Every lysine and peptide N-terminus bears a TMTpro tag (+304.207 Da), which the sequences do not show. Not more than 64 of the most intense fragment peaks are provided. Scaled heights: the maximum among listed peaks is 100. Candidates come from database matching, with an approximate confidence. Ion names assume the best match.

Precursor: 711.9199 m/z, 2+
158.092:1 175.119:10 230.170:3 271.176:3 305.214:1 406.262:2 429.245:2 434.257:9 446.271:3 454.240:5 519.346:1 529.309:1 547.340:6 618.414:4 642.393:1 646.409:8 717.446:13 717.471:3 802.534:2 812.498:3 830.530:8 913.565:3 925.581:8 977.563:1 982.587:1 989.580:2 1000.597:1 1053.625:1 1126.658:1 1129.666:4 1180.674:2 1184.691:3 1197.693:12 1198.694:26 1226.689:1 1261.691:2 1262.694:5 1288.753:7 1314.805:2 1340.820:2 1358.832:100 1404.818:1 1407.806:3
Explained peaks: 175.119 -> y1, 446.271 -> y4, 989.580 -> y9, 434.257 -> b1, 547.340 -> b2, 646.409 -> b3, 717.446 -> b4, 830.530 -> b5, 977.563 -> b6, 158.092 -> y1-NH3, 271.176 -> y2-NH3, 429.245 -> y4-NH3, 529.309 -> y5-CH4SO, 642.393 -> y6-CH4SO, 812.498 -> y8-CH4SO, 925.581 -> y9-CH4SO, 913.565 -> b6-CH4SO, 1000.597 -> b7-CH4SO, 406.262 -> a1, 519.346 -> a2, 618.414 -> a3, 802.534 -> a5, 305.214 -> tag ion
Plausible peptides:
* ELVALM[Oxidation]SAIR (confidence 0.99)
Modifications: oxidation on M6
Formula: C56[13C]7H112N14[15N]2O18S
Share of listed intensity explained: 34%
Bond coverage: 7 of 9
Protein match: Leukotriene A-4 hydrolase (Lta4h, P24527)
Residues: 166-175
Organism: Mus musculus
Precursor neutral mass: 1421.825 Da
Residues whose order the peaks leave open: S7-I9

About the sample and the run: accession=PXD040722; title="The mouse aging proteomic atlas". The sample is from Mus musculus. The sample: strain: C57BL/6J; genotype: wild type; mixed in run: ages 6, 15, 24 and 30 months. Digestion protease: trypsin. MS used: Orbitrap Fusion Lumos.